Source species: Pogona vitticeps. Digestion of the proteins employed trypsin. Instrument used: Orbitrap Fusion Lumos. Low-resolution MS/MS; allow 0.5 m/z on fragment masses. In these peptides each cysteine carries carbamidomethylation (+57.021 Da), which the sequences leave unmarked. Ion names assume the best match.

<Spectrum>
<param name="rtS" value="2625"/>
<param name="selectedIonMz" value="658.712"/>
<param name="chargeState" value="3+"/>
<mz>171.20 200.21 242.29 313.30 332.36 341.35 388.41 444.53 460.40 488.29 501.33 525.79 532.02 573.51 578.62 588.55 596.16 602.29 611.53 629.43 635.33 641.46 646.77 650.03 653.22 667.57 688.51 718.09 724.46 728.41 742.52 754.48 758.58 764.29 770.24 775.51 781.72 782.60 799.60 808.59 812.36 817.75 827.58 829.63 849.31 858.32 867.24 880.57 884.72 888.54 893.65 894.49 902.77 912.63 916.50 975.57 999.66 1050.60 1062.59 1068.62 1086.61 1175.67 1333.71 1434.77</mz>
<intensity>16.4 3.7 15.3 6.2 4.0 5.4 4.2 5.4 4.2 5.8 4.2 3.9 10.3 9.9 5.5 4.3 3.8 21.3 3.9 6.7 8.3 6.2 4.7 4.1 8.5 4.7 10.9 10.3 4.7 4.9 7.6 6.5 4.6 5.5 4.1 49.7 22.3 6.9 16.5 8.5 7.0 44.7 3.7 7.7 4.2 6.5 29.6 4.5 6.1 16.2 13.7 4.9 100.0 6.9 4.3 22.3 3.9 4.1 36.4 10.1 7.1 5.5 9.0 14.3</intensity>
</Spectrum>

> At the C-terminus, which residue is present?
Lysine, written K.

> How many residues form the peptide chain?
It contains 20 residues.

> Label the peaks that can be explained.
* 171.20 = b(2)
* 242.29 = b(3)
* 313.30 = a(4)
* 332.36 = y(3)
* 341.35 = b(4)
* 388.41 = y(7) 2+
* 460.40 = y(4)
* 532.02 = y(10) 2+
* 573.51 = y(5)
* 588.55 = y(11) 2+
* 602.29 = y(18) 3+
* 641.46 = b(7)
* 667.57 = y(13) 2+
* 688.51 = y(6)
* 718.09 = y(14) 2+
* 775.51 = y(7)
* 781.72 = b(9)-H2O or y(15) 2+
* 799.60 = b(9)
* 808.59 = y(16)-H2O 2+
* 817.75 = y(16) 2+
* 867.24 = y(17) 2+
* 888.54 = y(8)
* 893.65 = y(18)-H2O 2+
* 902.77 = y(18) 2+
* 912.63 = b(10)
* 975.57 = y(9)
* 999.66 = b(11)
* 1062.59 = y(10)
* 1068.62 = b(12)-H2O
* 1086.61 = b(12)
* 1175.67 = y(11)
* 1333.71 = y(13)
* 1434.77 = y(14)

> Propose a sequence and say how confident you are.
AVAVAKTGTISSISDLQGKK - 99%

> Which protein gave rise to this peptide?
Serotransferrin (TF, A0A6J0T3Z2), residues 109 to 128; number of other genes with the same peptide: 1.

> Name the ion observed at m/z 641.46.
Peak at m/z 641.46, assigned b(7): the first 7 residues (AVAVAKT), charge 1+.

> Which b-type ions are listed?
b2, b3, b4, b7, b9, b10, b11 and b12.

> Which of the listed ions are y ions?
y3, y4, y5, y6, y7, y8, y9, y10, y11, y13, y14, y16, y17 and y18.